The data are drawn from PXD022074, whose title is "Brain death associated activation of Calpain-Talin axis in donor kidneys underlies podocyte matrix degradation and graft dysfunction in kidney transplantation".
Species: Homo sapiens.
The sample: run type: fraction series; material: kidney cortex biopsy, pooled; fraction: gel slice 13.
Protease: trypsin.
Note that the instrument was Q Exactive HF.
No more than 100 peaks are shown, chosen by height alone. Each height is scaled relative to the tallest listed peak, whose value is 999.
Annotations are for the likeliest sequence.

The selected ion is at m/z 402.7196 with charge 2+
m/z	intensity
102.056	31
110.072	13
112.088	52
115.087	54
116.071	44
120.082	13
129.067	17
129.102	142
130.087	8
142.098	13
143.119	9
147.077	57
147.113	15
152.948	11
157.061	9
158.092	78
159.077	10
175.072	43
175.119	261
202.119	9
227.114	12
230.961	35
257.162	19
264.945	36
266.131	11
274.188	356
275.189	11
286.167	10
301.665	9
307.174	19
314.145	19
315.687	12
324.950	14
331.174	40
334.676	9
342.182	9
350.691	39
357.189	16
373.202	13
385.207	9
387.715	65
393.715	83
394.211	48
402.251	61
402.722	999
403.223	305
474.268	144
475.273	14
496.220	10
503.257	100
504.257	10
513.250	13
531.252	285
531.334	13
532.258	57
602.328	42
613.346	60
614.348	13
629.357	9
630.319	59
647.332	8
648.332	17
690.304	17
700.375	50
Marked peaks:
175.119 y1
274.188 y2
474.268 y4
315.687 y5^2+
175.072 b2
331.174 b3
531.252 b5
266.131 b5^2+
630.319 b6
158.092 y1-17
257.162 y2-17
613.346 y5-17
307.174 y5-17^2+
700.375 y6-17
350.691 y6-17^2+
157.061 b2-18
314.145 b3-17
513.250 b5-18
147.077 a2
503.257 a5
602.328 a6
393.715 p-18^2+
394.211 p-17^2+
402.722 p^2+
357.189 internal RAE
102.056 immonium E
112.088 immonium R-17
275.189 y2 M+1
403.223 p^2+ M+1
475.273 y4 M+1
504.257 a5 M+1
532.258 b5 M+1
614.348 y5-17 M+1
Shortlist:
  SSRAEVR | probable, 85%
  another sequence or form | outside chance, 15%
Monoisotopic mass: 803.4250 Da; Precursor mass error: -0.4 ppm; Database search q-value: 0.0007; Order not fixed by the main ion series: A4-E5